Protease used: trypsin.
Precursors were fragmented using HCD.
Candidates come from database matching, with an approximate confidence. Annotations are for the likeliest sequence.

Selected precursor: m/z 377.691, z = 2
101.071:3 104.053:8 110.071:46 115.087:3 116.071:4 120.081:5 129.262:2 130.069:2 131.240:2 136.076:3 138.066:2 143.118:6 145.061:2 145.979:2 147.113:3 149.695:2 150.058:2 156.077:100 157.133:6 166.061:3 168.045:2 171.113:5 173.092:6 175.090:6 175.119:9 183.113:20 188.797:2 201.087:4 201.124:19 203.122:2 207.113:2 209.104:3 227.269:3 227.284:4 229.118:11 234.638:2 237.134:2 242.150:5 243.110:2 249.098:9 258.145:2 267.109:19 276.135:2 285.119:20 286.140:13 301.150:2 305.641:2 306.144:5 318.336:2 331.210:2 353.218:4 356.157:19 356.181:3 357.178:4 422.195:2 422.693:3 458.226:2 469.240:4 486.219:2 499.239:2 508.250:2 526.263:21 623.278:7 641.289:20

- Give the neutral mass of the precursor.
  Subtract 1.00728 from the m/z and multiply the result by 2: 753.367 Da.

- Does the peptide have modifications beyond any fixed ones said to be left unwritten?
  No, there is none to report.

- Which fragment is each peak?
  - y1, 156.077
- y2, 285.119
- y3, 356.157
- y4, 469.240
- y5, 526.263
- y6, 641.289
- b2, 229.118
- b3, 286.140
- y1-H2O, 138.066
- y2-H2O, 267.109
- y5-H2O, 508.250
- y6-H2O, 623.278
- a2, 201.124
- a3, 258.145
- internal GL-CO, 143.118
- internal GL, 171.113
- internal AE-CO, 173.092
- internal AE, 201.087
- internal GLA, 242.150
- internal DGLA, 357.178
- immonium H, 110.071

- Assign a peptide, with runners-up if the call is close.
  LDGLAEH, probability 99%

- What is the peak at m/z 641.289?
  m/z: 641.289 | Ion: y6 | Description: the last 6 residues (DGLAEH), charge 1+